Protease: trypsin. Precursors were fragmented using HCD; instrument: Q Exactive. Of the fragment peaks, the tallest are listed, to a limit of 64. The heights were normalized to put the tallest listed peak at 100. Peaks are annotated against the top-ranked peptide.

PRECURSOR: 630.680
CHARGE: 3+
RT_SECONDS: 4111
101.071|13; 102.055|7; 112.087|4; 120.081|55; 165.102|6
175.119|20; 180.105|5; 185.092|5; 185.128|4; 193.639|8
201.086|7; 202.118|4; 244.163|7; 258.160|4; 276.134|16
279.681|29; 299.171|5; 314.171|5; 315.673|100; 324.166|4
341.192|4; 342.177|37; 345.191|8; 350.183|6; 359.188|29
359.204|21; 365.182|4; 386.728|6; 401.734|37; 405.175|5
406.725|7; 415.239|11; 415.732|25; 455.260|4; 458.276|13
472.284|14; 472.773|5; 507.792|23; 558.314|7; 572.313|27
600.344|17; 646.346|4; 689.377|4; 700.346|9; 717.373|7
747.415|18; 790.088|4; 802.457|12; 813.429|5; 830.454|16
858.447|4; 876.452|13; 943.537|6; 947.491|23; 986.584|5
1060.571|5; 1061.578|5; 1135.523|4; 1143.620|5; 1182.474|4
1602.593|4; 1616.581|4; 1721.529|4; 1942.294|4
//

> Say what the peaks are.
{"175.12": "y(1)", "359.20": "y(3)", "180.11": "y(3)^2", "472.28": "y(4)", "600.34": "y(5)", "747.42": "y(6)", "876.45": "y(7)", "947.49": "y(8)", "1060.57": "y(9)", "193.64": "b(1)^2", "258.16": "b(2)^2", "315.67": "b(3)^2", "717.37": "b(4)", "359.19": "b(4)^2", "830.45": "b(5)", "415.73": "b(5)^2", "943.54": "b(6)", "507.79": "b(7)^2", "1143.62": "b(8)", "572.31": "b(8)^2", "341.19": "y(3)-18", "342.18": "y(3)-17", "455.26": "y(4)-17", "700.35": "b(4)-17", "350.18": "b(4)-18^2", "813.43": "b(5)-17", "406.73": "b(5)-18^2", "689.38": "a(4)", "802.46": "a(5)", "185.09": "internal PS", "185.13": "internal IA", "201.09": "internal AE", "276.13": "internal FQ", "314.17": "internal IAE", "405.18": "internal EFQ", "101.07": "immonium Q", "102.06": "immonium E", "112.09": "immonium R-17", "120.08": "immonium F", "1061.58": "y(9) 13C"}

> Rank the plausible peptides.
- [TMT6plex]-REDSIIAEFQLPSR, probability 0.99